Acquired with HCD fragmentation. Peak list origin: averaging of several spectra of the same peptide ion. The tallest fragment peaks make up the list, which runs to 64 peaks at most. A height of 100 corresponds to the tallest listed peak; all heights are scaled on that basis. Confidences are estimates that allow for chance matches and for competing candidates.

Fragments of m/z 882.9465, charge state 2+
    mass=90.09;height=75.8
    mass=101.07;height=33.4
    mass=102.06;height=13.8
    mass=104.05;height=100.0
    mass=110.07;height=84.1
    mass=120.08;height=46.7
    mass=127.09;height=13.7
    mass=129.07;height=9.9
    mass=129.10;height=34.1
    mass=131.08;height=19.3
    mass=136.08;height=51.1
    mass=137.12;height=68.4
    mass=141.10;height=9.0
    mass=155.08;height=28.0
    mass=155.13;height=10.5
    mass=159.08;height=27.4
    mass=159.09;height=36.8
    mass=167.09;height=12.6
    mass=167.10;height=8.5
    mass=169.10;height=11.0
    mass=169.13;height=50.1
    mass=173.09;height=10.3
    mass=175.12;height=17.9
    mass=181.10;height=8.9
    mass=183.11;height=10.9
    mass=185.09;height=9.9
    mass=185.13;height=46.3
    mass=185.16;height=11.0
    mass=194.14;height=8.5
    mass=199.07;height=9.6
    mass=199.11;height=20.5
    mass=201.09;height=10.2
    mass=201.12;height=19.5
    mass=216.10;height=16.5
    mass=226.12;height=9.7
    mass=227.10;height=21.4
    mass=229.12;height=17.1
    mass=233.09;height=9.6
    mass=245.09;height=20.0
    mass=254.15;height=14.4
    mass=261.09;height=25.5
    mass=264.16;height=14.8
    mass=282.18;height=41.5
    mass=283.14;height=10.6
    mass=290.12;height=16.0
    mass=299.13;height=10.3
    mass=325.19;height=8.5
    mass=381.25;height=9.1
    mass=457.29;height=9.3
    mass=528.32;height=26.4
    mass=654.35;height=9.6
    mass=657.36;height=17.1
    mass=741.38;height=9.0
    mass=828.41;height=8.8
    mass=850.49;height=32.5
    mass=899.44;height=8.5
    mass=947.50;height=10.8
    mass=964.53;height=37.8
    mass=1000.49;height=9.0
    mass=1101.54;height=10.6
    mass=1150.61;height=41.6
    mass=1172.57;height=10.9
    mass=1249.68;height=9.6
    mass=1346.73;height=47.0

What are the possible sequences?
SAMEPVWNGK(+8.01)EFVPR(+10.01) (prob. 0.99)

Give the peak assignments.
immonium E	102.06
immonium M	104.05
immonium F	120.08
a2	131.08
b2	159.08
immonium W	159.09
y1	185.13
y2	282.18
b3	290.12
y3	381.25
y4	528.32
y5	657.36
y7	850.49
y8-NH3	947.50
y8	964.53
y9	1150.61
y10	1249.68
y11	1346.73

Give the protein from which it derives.
Dihydrolipoyllysine-residue acetyltransferase component of pyruvate dehydrogenase complex (aceF, P06959), residues 578 to 592.